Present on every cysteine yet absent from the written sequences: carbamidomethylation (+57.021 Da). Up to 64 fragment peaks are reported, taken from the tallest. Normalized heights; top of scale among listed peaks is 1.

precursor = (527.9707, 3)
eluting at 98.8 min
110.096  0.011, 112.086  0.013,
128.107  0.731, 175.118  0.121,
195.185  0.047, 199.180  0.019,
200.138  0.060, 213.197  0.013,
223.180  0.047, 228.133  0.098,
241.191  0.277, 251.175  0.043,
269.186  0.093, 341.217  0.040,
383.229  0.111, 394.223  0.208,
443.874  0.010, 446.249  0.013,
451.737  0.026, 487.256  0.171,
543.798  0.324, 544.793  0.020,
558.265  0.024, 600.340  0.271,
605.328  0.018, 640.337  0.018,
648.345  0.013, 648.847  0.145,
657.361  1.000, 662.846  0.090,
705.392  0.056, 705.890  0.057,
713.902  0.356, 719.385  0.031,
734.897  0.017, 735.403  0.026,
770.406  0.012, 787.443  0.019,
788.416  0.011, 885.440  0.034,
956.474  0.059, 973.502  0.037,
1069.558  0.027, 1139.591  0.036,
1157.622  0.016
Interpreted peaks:
* 175.118 = y1+ +R
* 446.249 = y3+ +RD
* 787.443 = y6+ +LVE
* 394.223 = y6++
* 451.737 = y7++ +D
* 973.502 = y8+ +A
* 487.256 = y8++
* 543.798 = y9++ +L
* 600.340 = y10++ +L
* 657.361 = y11++ +N
* 713.902 = y12++ +L
* 269.186 = b2+ +(+42.01)-LL
* 383.229 = b3+ +N
* 558.265 = y4-NH3+
* 885.440 = y7-NH3+
* 956.474 = y8-NH3+
* 1069.558 = y9-NH3+
* 648.847 = y11-NH3++
* 705.392 = y12-NH3++
* 251.175 = b2-H2O+
* 128.107 = a1+
* 241.191 = a2+
* 200.138 = internal LN-CO
* 228.133 = internal LN
* 341.217 = internal LNL
* 112.086 = R-NH3 immonium
* 705.890 = y12-NH3++ iso1
ID: (+42.01)-LLNLLADLVERDR
Estimated probability: 99%
Not ruled out: -
PTMs: acetylation on the N-terminus; Elemental formula: C69H120N20O22; Precursor mass error: +1.1 ppm; Intensity explained: 91%; Neutral mass: 1580.890 Da

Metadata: The sample comes from Homo sapiens. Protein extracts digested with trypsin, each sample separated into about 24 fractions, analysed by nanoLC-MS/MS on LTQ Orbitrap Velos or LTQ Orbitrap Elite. Fragmentation | HCD.